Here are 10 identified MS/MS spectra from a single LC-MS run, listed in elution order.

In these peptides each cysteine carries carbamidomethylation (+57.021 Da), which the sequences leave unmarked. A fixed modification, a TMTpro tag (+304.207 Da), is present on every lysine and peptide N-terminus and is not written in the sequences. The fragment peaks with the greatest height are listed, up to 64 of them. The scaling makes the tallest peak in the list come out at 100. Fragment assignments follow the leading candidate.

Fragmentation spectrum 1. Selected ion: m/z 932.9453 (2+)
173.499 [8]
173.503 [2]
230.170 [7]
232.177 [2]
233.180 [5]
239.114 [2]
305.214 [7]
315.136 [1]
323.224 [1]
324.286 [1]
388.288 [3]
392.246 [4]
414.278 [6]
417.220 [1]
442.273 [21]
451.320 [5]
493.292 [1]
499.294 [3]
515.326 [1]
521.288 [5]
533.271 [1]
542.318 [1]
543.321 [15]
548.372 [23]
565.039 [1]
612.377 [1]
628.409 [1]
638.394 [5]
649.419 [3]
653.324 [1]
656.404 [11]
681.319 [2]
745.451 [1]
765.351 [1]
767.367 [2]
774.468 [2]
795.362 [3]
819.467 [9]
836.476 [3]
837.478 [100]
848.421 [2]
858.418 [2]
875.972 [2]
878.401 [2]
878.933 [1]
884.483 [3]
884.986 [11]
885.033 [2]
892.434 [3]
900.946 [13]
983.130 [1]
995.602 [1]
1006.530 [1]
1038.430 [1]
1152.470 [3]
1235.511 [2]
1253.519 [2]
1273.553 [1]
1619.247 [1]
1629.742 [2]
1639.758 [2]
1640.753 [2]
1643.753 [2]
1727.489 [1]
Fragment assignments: 451.320 -> y1 +K, 548.372 -> y2 +P, 649.419 -> y3 +T, 392.246 -> b1 +S, 521.288 -> b2 +E, 681.319 -> b3 +C, 795.362 -> b4 +N, 745.451 -> y4-H2O, 1006.530 -> y6-CH4SO, 878.401 -> b5-CH4SO, 1038.430 -> b6-CH4SO, 1152.470 -> b7-CH4SO, 1253.519 -> b8-CH4SO, 493.292 -> a2, 653.324 -> a3, 767.367 -> a4, 900.946 -> p-CH4SO++, 305.214 -> cleaved tag
Leading candidate: SECNM(+15.99)CNTPK [fairly high, 90%]

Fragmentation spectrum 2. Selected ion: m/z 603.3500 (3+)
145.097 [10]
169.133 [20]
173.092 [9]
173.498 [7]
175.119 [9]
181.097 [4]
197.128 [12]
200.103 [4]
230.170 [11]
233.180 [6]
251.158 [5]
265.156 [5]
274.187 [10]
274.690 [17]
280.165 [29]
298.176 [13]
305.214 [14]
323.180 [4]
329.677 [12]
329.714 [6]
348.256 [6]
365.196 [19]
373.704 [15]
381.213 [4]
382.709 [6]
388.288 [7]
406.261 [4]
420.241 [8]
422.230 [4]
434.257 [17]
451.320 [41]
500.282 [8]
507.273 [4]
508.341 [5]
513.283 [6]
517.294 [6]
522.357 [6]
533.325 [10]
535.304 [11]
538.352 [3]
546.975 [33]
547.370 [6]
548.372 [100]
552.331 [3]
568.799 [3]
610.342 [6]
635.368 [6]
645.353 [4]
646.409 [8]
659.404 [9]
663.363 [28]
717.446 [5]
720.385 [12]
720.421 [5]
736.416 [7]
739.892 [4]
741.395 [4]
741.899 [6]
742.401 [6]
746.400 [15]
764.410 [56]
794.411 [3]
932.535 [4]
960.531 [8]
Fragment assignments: 451.320 -> y1 +K, 548.372 -> y2 +P, 274.690 -> y2++, 434.257 -> b1 +E, 535.304 -> b2 +T, 663.363 -> b3 +Q, 764.410 -> b4 +T, 960.531 -> b6 +PV, 659.404 -> y3-NH3, 517.294 -> b2-H2O, 645.353 -> b3-H2O, 746.400 -> b4-H2O, 406.261 -> a1, 635.368 -> a3, 736.416 -> a4, 932.535 -> a6, 145.097 -> TA-CO internal, 169.133 -> PV-CO internal, 173.092 -> TA internal, 197.128 -> PV internal, 200.103 -> AQ internal, 280.165 -> TPV-H2O internal, 298.176 -> TPV internal, 305.214 -> cleaved tag
Leading candidate: ETQTPVTAQPK [high, 99%]

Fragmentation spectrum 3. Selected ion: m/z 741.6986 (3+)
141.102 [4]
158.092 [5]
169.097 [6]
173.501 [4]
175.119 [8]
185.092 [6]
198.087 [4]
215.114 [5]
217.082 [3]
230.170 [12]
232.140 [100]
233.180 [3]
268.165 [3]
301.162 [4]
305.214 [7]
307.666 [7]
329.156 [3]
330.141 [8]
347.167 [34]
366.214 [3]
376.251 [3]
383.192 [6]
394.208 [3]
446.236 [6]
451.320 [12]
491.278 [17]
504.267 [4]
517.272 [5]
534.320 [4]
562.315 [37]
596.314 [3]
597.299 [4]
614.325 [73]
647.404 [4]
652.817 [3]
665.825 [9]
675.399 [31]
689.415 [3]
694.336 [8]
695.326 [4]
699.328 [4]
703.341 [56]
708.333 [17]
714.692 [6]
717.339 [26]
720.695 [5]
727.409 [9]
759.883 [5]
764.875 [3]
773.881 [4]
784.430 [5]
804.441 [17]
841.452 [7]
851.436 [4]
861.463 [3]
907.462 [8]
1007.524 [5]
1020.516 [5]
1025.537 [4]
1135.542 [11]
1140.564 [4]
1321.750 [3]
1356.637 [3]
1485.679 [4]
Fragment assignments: 175.119 -> y1 +R, 232.140 -> y2 +G, 491.278 -> b2 +GE, 562.315 -> b3 +A, 675.399 -> b4 +I, 804.441 -> b5 +E, 1020.516 -> b7 +TD, 1135.542 -> b8 +D, 158.092 -> y1-NH3, 215.114 -> y2-NH3, 329.156 -> y3-NH3, 596.314 -> y6-NH3, 534.320 -> a3, 647.404 -> a4, 268.165 -> GIP internal, 305.214 -> cleaved tag
Leading candidate: GEAIETDDTM(+15.99)GGIPAVNGR [fairly high, 90%]

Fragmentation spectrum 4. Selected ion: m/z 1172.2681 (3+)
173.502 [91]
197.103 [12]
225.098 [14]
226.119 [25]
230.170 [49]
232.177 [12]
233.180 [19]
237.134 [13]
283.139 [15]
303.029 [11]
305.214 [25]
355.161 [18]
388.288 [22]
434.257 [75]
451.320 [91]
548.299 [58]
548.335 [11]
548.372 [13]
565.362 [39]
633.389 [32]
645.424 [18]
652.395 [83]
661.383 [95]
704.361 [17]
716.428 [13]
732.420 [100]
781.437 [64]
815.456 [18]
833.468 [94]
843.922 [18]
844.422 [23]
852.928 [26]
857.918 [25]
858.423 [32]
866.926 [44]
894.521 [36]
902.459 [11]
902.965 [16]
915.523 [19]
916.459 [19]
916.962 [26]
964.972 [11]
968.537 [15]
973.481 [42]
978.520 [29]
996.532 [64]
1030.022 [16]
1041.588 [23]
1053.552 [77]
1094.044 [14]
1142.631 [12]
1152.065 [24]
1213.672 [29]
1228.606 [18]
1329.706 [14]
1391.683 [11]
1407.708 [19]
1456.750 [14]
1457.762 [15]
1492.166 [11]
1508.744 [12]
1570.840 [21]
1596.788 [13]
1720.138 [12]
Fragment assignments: 451.320 -> y1 +K, 565.362 -> y2 +N, 652.395 -> y3 +S, 781.437 -> y4 +E, 894.521 -> y5 +L, 1041.588 -> y6 +F, 1142.631 -> y7 +T, 1213.672 -> y8 +A, 1456.750 -> y10 +QD, 434.257 -> b1 +E, 548.299 -> b2 +N, 661.383 -> b3 +I, 732.420 -> b4 +A, 833.468 -> b5 +T, 996.532 -> b6 +Y, 1053.552 -> b7 +G, 1407.708 -> b10 +PQE, 1508.744 -> b11 +T, 866.926 -> b13++ +SH, 916.459 -> b14++ +V, 973.481 -> b15++ +N, 1030.022 -> b16++ +L, 1094.044 -> b17++ +Q, 548.335 -> y2-NH3, 815.456 -> b5-H2O, 978.520 -> b6-H2O, 857.918 -> b13-H2O++, 964.972 -> b15-NH3++, 1228.606 -> b20-H2O++, 633.389 -> a3, 968.537 -> a6, 197.103 -> SH-CO internal, 225.098 -> SH internal, 226.119 -> PQ internal, 237.134 -> HV internal, 283.139 -> GPQ internal, 355.161 -> PQE internal, 305.214 -> cleaved tag, 858.423 -> b13-H2O++ isotope, 916.962 -> b14++ isotope, 1457.762 -> y10 isotope
Leading candidate: ENIATYGPQETSHVNLQDATFLESNK [high, 99%]

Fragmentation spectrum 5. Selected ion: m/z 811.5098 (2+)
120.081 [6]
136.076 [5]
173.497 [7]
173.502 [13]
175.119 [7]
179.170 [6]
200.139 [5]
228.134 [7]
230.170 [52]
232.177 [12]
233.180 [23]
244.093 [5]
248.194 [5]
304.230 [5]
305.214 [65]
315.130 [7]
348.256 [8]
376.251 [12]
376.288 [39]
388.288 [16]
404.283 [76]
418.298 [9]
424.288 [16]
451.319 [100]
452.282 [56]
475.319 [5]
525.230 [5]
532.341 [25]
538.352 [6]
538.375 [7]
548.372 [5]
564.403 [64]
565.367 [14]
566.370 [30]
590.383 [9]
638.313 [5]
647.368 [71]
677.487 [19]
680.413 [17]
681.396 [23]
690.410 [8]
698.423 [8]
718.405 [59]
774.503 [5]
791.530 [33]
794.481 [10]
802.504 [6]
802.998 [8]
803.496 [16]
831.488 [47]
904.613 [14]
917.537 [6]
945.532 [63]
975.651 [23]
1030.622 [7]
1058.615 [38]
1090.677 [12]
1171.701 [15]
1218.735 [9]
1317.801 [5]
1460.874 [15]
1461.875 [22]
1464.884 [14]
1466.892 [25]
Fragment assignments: 451.319 -> y1 +K, 564.403 -> y2 +L, 677.487 -> y3 +I, 791.530 -> y4 +N, 904.613 -> y5 +I, 975.651 -> y6 +A, 1090.677 -> y7 +D, 1218.735 -> y8 +Q, 404.283 -> b1 +V, 532.341 -> b2 +Q, 647.368 -> b3 +D, 718.405 -> b4 +A, 831.488 -> b5 +I, 945.532 -> b6 +N, 1058.615 -> b7 +I, 1171.701 -> b8 +L, 774.503 -> y4-NH3, 376.288 -> a1, 690.410 -> a4, 803.496 -> a5, 917.537 -> a6, 1030.622 -> a7, 802.504 -> p-H2O++, 802.998 -> p-NH3++, 200.139 -> IN-CO internal, 228.134 -> IN internal, 244.093 -> QD internal, 315.130 -> QDA internal, 305.214 -> cleaved tag
Leading candidate: VQDAINILK [high, 99%]

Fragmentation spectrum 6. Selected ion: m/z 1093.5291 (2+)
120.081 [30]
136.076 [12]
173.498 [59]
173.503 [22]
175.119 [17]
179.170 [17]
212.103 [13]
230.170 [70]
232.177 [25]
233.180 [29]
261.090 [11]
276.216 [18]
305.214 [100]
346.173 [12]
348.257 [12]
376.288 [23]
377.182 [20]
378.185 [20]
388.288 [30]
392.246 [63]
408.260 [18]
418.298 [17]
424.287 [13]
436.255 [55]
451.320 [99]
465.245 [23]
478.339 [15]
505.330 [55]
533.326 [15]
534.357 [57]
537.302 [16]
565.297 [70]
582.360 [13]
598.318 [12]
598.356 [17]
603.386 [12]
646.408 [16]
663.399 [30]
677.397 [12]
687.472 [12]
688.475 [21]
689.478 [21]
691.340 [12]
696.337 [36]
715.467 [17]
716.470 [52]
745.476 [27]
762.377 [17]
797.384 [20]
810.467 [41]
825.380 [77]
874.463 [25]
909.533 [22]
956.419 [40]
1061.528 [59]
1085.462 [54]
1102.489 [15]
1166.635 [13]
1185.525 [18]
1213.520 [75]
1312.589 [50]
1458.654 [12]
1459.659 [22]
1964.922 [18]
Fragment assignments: 451.320 -> y1 +K, 598.356 -> y2 +M(+15.99), 874.463 -> y4 +FE, 436.255 -> b1 +M, 565.297 -> b2 +E, 696.337 -> b3 +M, 825.380 -> b4 +E, 956.419 -> b5 +M, 1085.462 -> b6 +E, 1213.520 -> b7 +Q, 1312.589 -> b8 +V, 1459.659 -> b9 +F, 534.357 -> y2-CH4SO, 663.399 -> y3-CH4SO, 810.467 -> y4-CH4SO, 909.533 -> y5-CH4SO, 1166.635 -> y7-CH4SO, 408.260 -> a1, 537.302 -> a2, 797.384 -> a4, 1185.525 -> a7, 1061.528 -> p-CH4SO++, 120.081 -> immonium F, 305.214 -> cleaved tag
Leading candidate: MEMEMEQVFEM(+15.99)K [high, 99%]

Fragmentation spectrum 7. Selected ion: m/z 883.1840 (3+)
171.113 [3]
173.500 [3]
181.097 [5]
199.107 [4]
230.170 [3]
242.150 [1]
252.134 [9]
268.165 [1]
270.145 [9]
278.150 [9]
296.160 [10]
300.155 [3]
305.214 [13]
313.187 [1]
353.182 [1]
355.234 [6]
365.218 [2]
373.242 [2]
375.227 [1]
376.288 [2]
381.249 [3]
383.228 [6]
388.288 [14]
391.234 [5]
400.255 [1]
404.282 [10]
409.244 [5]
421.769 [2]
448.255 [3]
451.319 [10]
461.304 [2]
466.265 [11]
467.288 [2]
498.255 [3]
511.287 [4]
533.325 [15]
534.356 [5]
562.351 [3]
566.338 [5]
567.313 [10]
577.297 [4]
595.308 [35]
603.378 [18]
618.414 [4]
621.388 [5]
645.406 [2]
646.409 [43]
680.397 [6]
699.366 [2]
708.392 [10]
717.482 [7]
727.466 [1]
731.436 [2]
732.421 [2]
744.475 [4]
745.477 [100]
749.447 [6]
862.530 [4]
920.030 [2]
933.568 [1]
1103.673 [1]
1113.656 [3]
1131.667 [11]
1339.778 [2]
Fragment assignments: 451.319 -> y1 +K, 404.282 -> b1 +V, 533.325 -> b2 +E, 646.409 -> b3 +L, 745.477 -> b4 +V, 1339.778 -> b10, 534.356 -> y2-CH4SO, 621.388 -> y3-CH4SO, 749.447 -> y4-CH4SO, 862.530 -> y5-CH4SO, 933.568 -> y6-CH4SO, 1131.667 -> y8-CH4SO, 727.466 -> b4-H2O, 376.288 -> a1, 618.414 -> a3, 717.482 -> a4, 252.134 -> PTA-H2O internal, 270.145 -> PTA internal, 278.150 -> PPT-H2O internal, 296.160 -> PPT internal, 300.155 -> LGE internal, 313.187 -> AIQ internal, 383.228 -> IPTA internal, 409.244 -> PPTL internal, 466.265 -> PPTLG internal, 498.255 -> PTLGE internal, 511.287 -> PTAIQ internal, 595.308 -> PPTLGE internal, 305.214 -> cleaved tag
Leading candidate: VELVPPTLGEIPTAIQSM(+15.99)K [fairly high, 90%]

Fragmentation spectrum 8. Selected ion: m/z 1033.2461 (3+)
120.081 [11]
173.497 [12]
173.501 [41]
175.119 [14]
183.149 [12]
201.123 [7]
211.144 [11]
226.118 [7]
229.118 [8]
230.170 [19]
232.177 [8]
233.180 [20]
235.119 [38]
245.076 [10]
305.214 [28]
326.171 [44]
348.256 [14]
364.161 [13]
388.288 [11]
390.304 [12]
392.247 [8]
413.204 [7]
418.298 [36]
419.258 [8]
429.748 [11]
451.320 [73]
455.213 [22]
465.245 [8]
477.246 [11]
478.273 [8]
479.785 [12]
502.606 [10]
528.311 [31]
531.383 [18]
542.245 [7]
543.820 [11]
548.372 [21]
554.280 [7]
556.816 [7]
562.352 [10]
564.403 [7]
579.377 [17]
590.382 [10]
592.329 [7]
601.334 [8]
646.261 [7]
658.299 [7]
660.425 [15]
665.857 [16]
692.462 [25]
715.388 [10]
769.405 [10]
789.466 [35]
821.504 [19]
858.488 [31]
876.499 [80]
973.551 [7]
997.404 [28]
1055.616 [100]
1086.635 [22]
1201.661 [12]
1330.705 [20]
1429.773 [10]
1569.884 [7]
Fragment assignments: 451.320 -> y1 +K, 579.377 -> y2 +Q, 692.462 -> y3 +L, 821.504 -> y4 +E, 479.785 -> y5++ +H, 1055.616 -> y6 +P, 528.311 -> y6++, 1569.884 -> y11, 418.298 -> b1 +L, 531.383 -> b2 +I, 660.425 -> b3 +E, 789.466 -> b4 +E, 876.499 -> b5 +S, 973.551 -> b6 +P, 1086.635 -> b7 +I, 1201.661 -> b8 +D, 1330.705 -> b9 +E, 1429.773 -> b10 +V, 562.352 -> y2-NH3, 858.488 -> b5-H2O, 390.304 -> a1, 183.149 -> PI-CO internal, 201.123 -> VT internal, 211.144 -> PI internal, 229.118 -> ID internal, 235.119 -> PH internal, 245.076 -> DE internal, 326.171 -> PID internal, 364.161 -> PHE internal, 413.204 -> SPID internal, 455.213 -> PIDE internal, 477.246 -> PHEL internal, 554.280 -> PIDEV internal, 305.214 -> cleaved tag
Leading candidate: LIEESPIDEVVVTNTVPHELQK [high, 99%]

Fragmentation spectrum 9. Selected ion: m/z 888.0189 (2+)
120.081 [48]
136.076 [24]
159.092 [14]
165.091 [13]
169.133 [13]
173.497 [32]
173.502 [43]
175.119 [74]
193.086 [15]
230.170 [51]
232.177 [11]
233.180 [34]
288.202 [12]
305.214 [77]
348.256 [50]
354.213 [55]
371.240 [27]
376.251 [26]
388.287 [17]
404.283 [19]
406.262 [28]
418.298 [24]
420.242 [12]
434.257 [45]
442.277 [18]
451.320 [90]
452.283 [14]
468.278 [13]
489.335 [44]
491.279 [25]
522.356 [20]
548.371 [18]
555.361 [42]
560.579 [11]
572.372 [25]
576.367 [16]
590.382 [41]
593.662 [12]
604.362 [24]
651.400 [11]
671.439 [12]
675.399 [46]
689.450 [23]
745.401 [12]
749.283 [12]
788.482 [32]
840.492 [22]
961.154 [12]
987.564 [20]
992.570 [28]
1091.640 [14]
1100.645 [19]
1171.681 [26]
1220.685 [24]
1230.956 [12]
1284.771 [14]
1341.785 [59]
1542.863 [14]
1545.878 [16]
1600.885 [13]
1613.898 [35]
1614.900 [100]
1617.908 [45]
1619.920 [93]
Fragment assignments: 175.119 -> y1 +R, 376.251 -> b1 +A, 491.279 -> b2 +D, 604.362 -> b3 +L, 675.399 -> b4 +A, 788.482 -> b5 +I, 348.256 -> a1, 576.367 -> a3, 305.214 -> cleaved tag
Leading candidate: ADLAISAITITPER [fairly high, 90%]

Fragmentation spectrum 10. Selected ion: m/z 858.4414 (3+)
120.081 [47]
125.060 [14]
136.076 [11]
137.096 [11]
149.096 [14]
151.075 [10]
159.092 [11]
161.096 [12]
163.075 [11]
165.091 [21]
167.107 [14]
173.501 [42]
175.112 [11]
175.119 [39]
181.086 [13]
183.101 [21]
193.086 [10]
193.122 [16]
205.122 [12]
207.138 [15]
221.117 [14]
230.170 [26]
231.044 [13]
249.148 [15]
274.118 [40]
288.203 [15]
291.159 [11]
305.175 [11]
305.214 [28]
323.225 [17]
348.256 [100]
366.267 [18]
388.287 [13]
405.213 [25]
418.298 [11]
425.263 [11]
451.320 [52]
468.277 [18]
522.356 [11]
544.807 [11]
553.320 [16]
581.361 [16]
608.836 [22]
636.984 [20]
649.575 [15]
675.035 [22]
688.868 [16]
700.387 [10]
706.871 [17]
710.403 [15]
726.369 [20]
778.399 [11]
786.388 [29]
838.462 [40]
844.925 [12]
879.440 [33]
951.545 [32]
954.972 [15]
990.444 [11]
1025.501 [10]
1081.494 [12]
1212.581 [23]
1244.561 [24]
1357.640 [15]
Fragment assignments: 175.119 -> y1 +R, 288.203 -> y2 +L, 879.440 -> y7, 1081.494 -> y9 +SD, 1244.561 -> y10 +Y, 1357.640 -> y11 +L, 468.277 -> b1 +Y, 581.361 -> b2 +L, 710.403 -> b3 +E, 838.462 -> b4 +Q, 951.545 -> b5 +L, 544.807 -> b6++ +H, 608.836 -> b7++ +Q, 405.213 -> QLY internal, 120.081 -> immonium F, 136.076 -> immonium Y, 305.214 -> cleaved tag
Leading candidate: YLEQLHQLYSDSFPMELR [high, 99%]

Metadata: The sample comes from Rattus norvegicus. The proteins were cleaved with trypsin. Spectra were recorded on Orbitrap Fusion using HCD fragmentation.